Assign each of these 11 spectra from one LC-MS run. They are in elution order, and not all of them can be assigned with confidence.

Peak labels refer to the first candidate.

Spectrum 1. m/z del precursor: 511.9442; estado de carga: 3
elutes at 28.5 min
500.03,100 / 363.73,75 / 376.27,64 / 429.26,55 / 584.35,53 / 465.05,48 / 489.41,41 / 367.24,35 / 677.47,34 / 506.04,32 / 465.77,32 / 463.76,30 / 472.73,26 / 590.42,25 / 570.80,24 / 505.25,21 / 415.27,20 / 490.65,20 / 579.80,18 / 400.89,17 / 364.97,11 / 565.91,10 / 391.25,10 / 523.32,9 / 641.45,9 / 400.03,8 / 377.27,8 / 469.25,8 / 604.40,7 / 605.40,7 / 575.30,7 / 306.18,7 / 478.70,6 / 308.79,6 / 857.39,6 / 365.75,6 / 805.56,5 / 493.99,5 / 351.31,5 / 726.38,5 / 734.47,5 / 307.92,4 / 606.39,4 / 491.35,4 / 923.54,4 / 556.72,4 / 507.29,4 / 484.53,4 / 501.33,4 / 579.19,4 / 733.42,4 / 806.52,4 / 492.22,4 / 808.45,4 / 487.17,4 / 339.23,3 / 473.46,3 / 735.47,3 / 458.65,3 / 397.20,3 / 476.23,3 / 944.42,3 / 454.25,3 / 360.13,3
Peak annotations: [(306.18, "b3++"), (363.73, "b4++"), (367.24, "b1"), (376.27, "y1"), (377.27, "y1 13C"), (429.26, "b5++"), (463.76, "b6-H2O++"), (472.73, "b6++"), (489.41, "y2"), (506.04, "precursor-H2O+++"), (523.32, "b7++"), (570.80, "b8-H2O++"), (579.80, "b8++"), (584.35, "y8++"), (590.42, "y3"), (677.47, "y4"), (726.38, "b4"), (808.45, "y5"), (857.39, "b5"), (923.54, "y6"), (944.42, "b6")]
Possible sequences:
* (+229.16)-HPM(+15.99)DMSTIK(+229.16) (0.99)
PTMs: a TMT 6/10/11-plex tag on the N-terminus, oxidation on M3 and a TMT 6/10/11-plex tag on K9
Molecular formula: C60[13C]8H114N14[15N]2O19S2
Cleavages seen: 7 of 8
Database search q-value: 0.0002
Measured neutral mass: 1532.811 Da

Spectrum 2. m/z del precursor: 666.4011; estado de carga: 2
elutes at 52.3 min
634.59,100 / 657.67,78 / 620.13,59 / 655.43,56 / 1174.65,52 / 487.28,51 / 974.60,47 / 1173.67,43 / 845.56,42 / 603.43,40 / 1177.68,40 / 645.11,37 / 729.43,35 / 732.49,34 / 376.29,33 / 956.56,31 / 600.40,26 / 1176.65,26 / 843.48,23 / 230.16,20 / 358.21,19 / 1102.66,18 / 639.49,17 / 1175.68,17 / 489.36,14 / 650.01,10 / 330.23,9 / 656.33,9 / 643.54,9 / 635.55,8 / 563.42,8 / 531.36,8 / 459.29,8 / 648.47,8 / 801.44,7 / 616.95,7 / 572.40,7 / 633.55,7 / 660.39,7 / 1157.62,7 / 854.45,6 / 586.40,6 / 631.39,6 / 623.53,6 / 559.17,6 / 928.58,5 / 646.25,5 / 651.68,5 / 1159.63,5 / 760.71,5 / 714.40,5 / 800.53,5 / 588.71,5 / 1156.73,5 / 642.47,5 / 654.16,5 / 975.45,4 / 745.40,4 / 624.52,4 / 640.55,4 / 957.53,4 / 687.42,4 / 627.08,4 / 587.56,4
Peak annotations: [(330.23, "a1"), (358.21, "b1"), (376.29, "y1"), (459.29, "a2"), (487.28, "b2"), (489.36, "y2"), (572.40, "a3"), (586.40, "y3-NH3"), (600.40, "b3"), (603.43, "y3"), (657.67, "precursor-H2O++"), (714.40, "y4-H2O"), (729.43, "b4"), (732.49, "y4"), (843.48, "b5"), (845.56, "y5"), (928.58, "a6"), (956.56, "b6"), (974.60, "y6"), (975.45, "y6 13C")]
Possible sequences:
* (+229.16)-QEIENLK(+229.16) (0.60)
* (+229.16)-QELENLK(+229.16) (0.40)
I/L variants: identical fragment masses.
Measured neutral mass: 1330.788 Da

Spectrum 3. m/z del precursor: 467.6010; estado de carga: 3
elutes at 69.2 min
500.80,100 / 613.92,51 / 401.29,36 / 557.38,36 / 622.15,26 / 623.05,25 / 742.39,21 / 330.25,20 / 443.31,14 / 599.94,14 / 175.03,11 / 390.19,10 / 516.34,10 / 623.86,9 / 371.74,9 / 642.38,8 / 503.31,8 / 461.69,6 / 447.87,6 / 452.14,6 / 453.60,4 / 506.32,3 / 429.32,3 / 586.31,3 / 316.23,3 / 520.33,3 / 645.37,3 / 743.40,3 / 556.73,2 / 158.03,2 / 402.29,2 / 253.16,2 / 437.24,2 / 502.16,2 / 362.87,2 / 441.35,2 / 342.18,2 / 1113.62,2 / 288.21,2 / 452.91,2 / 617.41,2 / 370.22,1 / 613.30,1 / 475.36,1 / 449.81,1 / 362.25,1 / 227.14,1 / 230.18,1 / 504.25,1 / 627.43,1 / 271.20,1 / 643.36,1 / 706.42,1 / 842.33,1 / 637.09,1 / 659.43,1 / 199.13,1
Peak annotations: [(158.03, "y1-NH3"), (175.03, "y1"), (330.25, "b3++"), (371.74, "y6++"), (390.19, "b1"), (401.29, "y3"), (402.29, "y3 13C"), (443.31, "b5++"), (461.69, "precursor-H2O+++"), (500.80, "b6++"), (503.31, "b2"), (504.25, "b2 13C"), (506.32, "y8++"), (516.34, "y4"), (557.38, "b7++"), (613.92, "b8++"), (642.38, "b3-NH3"), (643.36, "b3-NH3 13C"), (645.37, "y5"), (742.39, "y6"), (743.40, "y6 13C"), (1113.62, "b7")]
Possible sequences:
* (+229.16)-C(+57.02)LRPEDILR (0.99)
PTMs: a TMT 6/10/11-plex tag on the N-terminus and carbamidomethylation on C1
Molecular formula: C57[13C]4H106N17[15N]O17S
Cleavages seen: 8 of 8
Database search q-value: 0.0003
Measured neutral mass: 1399.781 Da

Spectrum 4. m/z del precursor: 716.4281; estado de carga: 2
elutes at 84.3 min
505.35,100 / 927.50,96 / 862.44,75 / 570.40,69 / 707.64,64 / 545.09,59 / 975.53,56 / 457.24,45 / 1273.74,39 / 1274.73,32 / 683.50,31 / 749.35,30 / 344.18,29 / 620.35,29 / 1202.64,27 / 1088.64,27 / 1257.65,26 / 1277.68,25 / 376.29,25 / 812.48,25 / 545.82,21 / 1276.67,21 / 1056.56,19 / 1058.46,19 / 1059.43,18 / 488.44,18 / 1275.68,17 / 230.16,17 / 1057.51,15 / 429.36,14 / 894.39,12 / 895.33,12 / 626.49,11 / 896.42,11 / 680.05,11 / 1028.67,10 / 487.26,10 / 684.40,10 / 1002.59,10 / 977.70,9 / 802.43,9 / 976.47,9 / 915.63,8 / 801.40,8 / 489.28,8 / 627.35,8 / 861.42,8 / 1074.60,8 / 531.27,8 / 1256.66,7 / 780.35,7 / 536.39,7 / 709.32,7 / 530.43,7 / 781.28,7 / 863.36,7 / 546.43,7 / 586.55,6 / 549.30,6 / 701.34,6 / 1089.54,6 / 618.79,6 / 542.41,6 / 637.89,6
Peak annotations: [(344.18, "b1"), (376.29, "y1"), (429.36, "a2"), (457.24, "b2"), (487.26, "y2-H2O"), (488.44, "y6++"), (505.35, "y2"), (542.41, "a3"), (545.09, "y7++"), (570.40, "b3"), (620.35, "y3"), (683.50, "b4"), (684.40, "b4 13C"), (707.64, "precursor-H2O++"), (749.35, "y4"), (812.48, "b5"), (862.44, "y5"), (863.36, "y5 13C"), (927.50, "b6"), (975.53, "y6"), (976.47, "y6 13C"), (1056.56, "b7"), (1057.51, "b7 13C"), (1088.64, "y7"), (1089.54, "y7 13C")]
Possible sequences:
* (+229.16)-NLIIEDEK(+229.16) (0.99)
PTMs: a TMT 6/10/11-plex tag on the N-terminus and a TMT 6/10/11-plex tag on K8
Molecular formula: C58[13C]8H112N12[15N]2O20
Cleavages seen: 7 of 7
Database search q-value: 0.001
Measured neutral mass: 1430.842 Da

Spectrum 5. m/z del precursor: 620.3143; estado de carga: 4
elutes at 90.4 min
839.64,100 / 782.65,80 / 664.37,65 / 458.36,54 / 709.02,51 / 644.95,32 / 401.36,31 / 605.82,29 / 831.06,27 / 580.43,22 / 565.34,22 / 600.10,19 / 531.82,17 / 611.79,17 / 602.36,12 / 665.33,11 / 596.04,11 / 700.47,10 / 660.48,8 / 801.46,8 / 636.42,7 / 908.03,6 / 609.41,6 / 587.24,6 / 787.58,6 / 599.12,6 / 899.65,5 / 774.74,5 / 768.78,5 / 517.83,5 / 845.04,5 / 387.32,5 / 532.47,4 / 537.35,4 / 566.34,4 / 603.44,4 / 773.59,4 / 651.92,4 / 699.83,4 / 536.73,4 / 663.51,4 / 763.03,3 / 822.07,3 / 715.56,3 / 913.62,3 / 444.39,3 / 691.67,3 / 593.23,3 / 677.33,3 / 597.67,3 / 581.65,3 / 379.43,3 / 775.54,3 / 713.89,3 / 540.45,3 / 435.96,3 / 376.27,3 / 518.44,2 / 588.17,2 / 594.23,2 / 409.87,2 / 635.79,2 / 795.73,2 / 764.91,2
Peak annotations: [(401.36, "b5++"), (458.36, "b6++"), (531.82, "b7++"), (565.34, "b3"), (566.34, "b3 13C"), (580.43, "y10++"), (596.04, "b8++"), (602.36, "y5"), (603.44, "y5 13C"), (605.82, "y15+++"), (644.95, "y11++"), (660.48, "b9++"), (664.37, "b4"), (665.33, "b4 13C"), (709.02, "y12++"), (782.65, "y13++"), (801.46, "b5"), (839.64, "y14++")]
Possible sequences:
* (+229.16)-MGFVHNFQESNSLRPVAC(+57.02)R (0.99)
PTMs: a TMT 6/10/11-plex tag on the N-terminus and carbamidomethylation on C18
Molecular formula: C104[13C]4H169N32[15N]O30S2
Cleavages seen: 8 of 18
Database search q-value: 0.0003
Measured neutral mass: 2477.228 Da

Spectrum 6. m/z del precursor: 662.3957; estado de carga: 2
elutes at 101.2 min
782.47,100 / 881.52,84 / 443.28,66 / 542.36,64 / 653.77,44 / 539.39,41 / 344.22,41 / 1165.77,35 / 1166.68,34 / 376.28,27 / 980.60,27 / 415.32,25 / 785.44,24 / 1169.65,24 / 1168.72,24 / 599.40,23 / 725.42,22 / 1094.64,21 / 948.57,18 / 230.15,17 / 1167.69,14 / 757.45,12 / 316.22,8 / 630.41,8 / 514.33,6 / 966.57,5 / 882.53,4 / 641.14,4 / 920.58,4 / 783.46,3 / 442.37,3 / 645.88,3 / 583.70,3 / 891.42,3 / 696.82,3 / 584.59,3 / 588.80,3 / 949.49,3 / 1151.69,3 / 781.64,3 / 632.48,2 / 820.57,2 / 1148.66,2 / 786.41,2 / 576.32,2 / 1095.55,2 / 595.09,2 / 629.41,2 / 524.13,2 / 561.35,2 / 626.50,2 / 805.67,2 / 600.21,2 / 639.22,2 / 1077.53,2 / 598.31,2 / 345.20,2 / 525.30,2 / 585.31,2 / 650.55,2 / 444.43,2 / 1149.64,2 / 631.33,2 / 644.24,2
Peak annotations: [(316.22, "a1"), (344.22, "b1"), (376.28, "y1"), (415.32, "a2"), (443.28, "b2"), (444.43, "b2 13C"), (514.33, "a3"), (539.39, "y2"), (542.36, "b3"), (599.40, "b4"), (600.21, "b4 13C"), (653.77, "precursor-H2O++"), (725.42, "y3"), (757.45, "a5"), (782.47, "y4"), (783.46, "y4 13C"), (785.44, "b5"), (786.41, "b5 13C"), (881.52, "y5"), (882.53, "y5 13C"), (920.58, "a6"), (948.57, "b6"), (949.49, "b6 13C"), (980.60, "y6")]
Possible sequences:
* (+229.16)-NVVGWYK(+229.16) (0.99)
PTMs: a TMT 6/10/11-plex tag on the N-terminus and a TMT 6/10/11-plex tag on K7
Molecular formula: C58[13C]8H100N12[15N]2O14
Cleavages seen: 6 of 6
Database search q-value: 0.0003
Measured neutral mass: 1322.777 Da

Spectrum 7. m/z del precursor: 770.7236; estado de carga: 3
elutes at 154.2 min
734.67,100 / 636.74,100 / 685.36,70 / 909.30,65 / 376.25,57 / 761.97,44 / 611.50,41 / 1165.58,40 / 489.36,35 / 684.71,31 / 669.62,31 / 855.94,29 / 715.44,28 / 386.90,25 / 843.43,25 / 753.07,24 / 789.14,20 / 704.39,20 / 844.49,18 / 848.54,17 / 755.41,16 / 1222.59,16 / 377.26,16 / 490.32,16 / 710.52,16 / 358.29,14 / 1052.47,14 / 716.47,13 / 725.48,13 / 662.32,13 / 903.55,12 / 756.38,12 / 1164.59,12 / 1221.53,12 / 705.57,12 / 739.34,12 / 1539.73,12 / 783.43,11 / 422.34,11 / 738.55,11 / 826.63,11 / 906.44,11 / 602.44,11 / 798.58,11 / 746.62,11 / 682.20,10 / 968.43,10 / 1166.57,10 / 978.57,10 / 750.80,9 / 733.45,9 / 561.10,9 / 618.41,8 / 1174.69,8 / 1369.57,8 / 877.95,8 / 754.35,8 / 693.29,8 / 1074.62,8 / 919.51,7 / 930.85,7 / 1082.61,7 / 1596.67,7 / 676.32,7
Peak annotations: [(358.29, "y1-H2O or y4++"), (376.25, "y1"), (377.26, "y1 13C"), (386.90, "y5++"), (422.34, "y6++"), (489.36, "b7++"), (602.44, "b9-H2O++"), (611.50, "b9++"), (618.41, "y3"), (662.32, "b4"), (684.71, "b10++"), (715.44, "y4"), (716.47, "y4 13C"), (725.48, "b11-H2O++"), (734.67, "b11++"), (754.35, "y5-H2O"), (755.41, "y5-NH3"), (798.58, "b13++"), (843.43, "y6"), (906.44, "b6"), (968.43, "b16++"), (1074.62, "b8-H2O"), (1221.53, "b9")]
Possible sequences:
* (+229.16)-GMMIDEADEFVAGPQNK(+229.16) (0.90)
PTMs: a TMT 6/10/11-plex tag on the N-terminus and a TMT 6/10/11-plex tag on K17
Molecular formula: C94[13C]8H162N22[15N]2O32S2
Cleavages seen: 10 of 16
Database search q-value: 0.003
Measured neutral mass: 2309.149 Da

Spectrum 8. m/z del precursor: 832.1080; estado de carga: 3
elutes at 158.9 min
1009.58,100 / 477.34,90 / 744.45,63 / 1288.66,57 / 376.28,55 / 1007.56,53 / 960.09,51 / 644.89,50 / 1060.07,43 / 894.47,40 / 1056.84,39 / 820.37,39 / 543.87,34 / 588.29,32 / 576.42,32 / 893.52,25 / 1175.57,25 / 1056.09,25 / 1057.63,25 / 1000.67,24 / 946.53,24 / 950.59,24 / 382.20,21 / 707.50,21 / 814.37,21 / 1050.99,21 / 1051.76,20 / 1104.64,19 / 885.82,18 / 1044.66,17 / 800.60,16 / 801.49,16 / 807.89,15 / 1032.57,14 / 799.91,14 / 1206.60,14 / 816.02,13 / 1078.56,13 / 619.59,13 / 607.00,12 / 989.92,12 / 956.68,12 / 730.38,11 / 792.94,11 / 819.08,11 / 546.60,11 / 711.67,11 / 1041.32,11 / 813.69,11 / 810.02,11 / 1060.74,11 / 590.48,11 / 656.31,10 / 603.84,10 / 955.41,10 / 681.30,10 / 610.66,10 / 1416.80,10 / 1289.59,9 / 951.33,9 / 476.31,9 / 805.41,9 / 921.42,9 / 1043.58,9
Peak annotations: [(376.28, "y1"), (477.34, "y2"), (576.42, "y3"), (588.29, "b9++"), (590.48, "b3"), (603.84, "y9++"), (644.89, "b10++"), (707.50, "y4"), (744.45, "b12++"), (805.41, "a5"), (893.52, "y6"), (894.47, "b15++"), (946.53, "b6"), (960.09, "b16++"), (1000.67, "b17-H2O++"), (1007.56, "y7"), (1009.58, "b17++"), (1060.07, "b18++"), (1078.56, "y8"), (1104.64, "b8"), (1175.57, "b9"), (1206.60, "y9"), (1288.66, "b10"), (1289.59, "b10 13C"), (1416.80, "b11")]
Possible sequences:
* (+229.16)-C(+57.02)LSENISAAIQANGEMVTK(+229.16) (0.99)
PTMs: a TMT 6/10/11-plex tag on the N-terminus, carbamidomethylation on C1 and a TMT 6/10/11-plex tag on K19
Molecular formula: C99[13C]8H182N26[15N]2O35S2
Cleavages seen: 12 of 18
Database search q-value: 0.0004
Measured neutral mass: 2493.302 Da

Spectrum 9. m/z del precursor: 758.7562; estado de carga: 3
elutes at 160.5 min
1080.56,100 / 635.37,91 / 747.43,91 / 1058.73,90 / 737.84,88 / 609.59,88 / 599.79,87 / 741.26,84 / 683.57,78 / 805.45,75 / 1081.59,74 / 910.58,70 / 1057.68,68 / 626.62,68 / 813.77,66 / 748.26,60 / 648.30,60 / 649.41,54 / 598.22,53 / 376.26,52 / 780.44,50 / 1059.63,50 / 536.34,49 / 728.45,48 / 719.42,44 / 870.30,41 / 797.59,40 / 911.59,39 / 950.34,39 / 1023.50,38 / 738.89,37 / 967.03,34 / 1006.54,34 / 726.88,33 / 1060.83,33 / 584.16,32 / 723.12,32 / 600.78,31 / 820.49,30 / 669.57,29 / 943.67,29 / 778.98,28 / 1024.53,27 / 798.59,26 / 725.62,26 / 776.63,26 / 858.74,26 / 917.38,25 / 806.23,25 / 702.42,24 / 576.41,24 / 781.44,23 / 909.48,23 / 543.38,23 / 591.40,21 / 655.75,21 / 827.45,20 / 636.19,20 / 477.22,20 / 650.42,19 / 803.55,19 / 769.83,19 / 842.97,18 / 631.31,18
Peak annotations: [(376.26, "y1"), (536.34, "y2"), (598.22, "b9++"), (609.59, "y8++"), (626.62, "b10++"), (631.31, "y3-H2O"), (649.41, "y3"), (650.42, "y3 13C"), (669.57, "b4"), (683.57, "b11++"), (780.44, "y4"), (781.44, "y4 13C"), (797.59, "b6"), (798.59, "b6 13C"), (803.55, "y12++"), (813.77, "b13++"), (870.30, "b14++"), (909.48, "y5"), (910.58, "b7"), (911.59, "b7 13C"), (917.38, "y14++"), (950.34, "b15++"), (1023.50, "y6"), (1024.53, "y6 13C"), (1057.68, "b8"), (1080.56, "y7"), (1081.59, "y7 13C")]
Possible sequences:
* (+229.16)-LVVQAGLFHGNEMLC(+57.02)K(+229.16) (0.99)
PTMs: a TMT 6/10/11-plex tag on the N-terminus, carbamidomethylation on C15 and a TMT 6/10/11-plex tag on K16
Molecular formula: C96[13C]8H170N24[15N]2O26S2
Cleavages seen: 12 of 15
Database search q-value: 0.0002
Measured neutral mass: 2273.247 Da

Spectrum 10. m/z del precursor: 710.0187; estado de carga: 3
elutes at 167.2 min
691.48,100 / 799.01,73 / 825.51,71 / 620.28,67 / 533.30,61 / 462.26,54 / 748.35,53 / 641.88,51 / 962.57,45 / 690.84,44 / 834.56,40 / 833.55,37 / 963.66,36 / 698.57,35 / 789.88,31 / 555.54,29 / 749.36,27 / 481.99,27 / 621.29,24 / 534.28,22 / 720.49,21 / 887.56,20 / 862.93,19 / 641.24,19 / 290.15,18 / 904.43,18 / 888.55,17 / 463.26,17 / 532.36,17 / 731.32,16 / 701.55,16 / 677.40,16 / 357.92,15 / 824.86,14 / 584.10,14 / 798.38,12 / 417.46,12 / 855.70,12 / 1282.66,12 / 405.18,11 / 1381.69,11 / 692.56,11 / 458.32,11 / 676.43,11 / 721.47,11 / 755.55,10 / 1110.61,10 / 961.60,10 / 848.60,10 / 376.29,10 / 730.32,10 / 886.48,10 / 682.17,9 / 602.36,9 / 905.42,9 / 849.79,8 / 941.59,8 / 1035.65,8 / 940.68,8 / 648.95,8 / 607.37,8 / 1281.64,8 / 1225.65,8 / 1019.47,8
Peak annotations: [(290.15, "y2"), (405.18, "y3"), (417.46, "b5++"), (462.26, "y4"), (463.26, "y4 13C"), (481.99, "b6++"), (533.30, "y5"), (534.28, "y5 13C"), (555.54, "b7++"), (584.10, "y11++"), (607.37, "b3"), (620.28, "y6"), (621.29, "y6 13C"), (641.24, "b9++"), (690.84, "b10++"), (720.49, "b4"), (721.47, "b4 13C"), (730.32, "y7-H2O"), (731.32, "y7-NH3"), (748.35, "y7"), (749.36, "y7 13C"), (798.38, "b12++"), (833.55, "b5"), (862.93, "b14++"), (886.48, "y9-H2O"), (904.43, "y9"), (905.42, "y9 13C"), (962.57, "b6"), (1019.47, "y10"), (1281.64, "b9")]
Possible sequences:
* (+229.16)-TEFLIEFDGVQSAGDDR (0.99)
PTMs: a TMT 6/10/11-plex tag on the N-terminus
Molecular formula: C90[13C]4H143N22[15N]O33
Cleavages seen: 13 of 16
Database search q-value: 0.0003
Measured neutral mass: 2127.034 Da

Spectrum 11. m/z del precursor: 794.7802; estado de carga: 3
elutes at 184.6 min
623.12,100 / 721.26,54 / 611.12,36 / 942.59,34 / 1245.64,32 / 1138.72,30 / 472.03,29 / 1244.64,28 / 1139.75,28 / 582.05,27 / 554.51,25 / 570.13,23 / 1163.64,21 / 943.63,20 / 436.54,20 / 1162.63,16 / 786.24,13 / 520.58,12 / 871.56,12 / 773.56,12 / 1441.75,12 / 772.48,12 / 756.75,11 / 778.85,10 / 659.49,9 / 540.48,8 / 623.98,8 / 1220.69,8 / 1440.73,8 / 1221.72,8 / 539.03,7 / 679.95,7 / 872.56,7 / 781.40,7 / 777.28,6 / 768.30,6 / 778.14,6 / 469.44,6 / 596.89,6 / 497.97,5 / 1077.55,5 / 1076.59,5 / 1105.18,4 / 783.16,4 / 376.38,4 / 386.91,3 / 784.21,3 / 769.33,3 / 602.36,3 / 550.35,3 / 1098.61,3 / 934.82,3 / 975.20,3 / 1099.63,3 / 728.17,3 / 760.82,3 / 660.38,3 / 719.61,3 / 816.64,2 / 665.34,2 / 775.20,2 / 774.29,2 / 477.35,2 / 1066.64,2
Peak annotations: [(436.54, "b7++"), (472.03, "b8++"), (520.58, "b9++"), (550.35, "y4"), (570.13, "b10++"), (623.12, "y11++"), (659.49, "b5"), (660.38, "b5 13C"), (721.26, "y13++"), (756.75, "y14++"), (772.48, "b6"), (871.56, "b7"), (872.56, "b7 13C"), (942.59, "b8"), (943.63, "b8 13C"), (1076.59, "y9"), (1138.72, "b10"), (1244.64, "y11"), (1440.73, "y13")]
Possible sequences:
* (+229.16)-AVSTALVAPVPAPDNTVFEVR (0.90)
PTMs: a TMT 6/10/11-plex tag on the N-terminus
Molecular formula: C105[13C]4H177N26[15N]O32
Cleavages seen: 8 of 20
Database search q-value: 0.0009
Measured neutral mass: 2381.319 Da

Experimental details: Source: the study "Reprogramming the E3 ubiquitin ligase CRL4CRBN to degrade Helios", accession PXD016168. Taxon: Homo sapiens. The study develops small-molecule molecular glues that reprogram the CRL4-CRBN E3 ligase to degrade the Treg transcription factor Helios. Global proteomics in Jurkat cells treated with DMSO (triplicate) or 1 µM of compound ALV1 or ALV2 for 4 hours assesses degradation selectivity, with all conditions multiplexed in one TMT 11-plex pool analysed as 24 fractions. Sample details: run type: fraction series; strain: Jurkat; material: cells; health: T-cell acute lymphoblastic leukemia cell line; time: 4 hours; tmt channels: vehicle (DMSO) x3, ALV1 1 µM, ALV2 1 µM; fraction: 7. Peptides were generated by digestion with trypsin. The fragmentation method was CID, and the measurements were made on Orbitrap Fusion Lumos. Expect fragment mass errors of up to 0.5 m/z.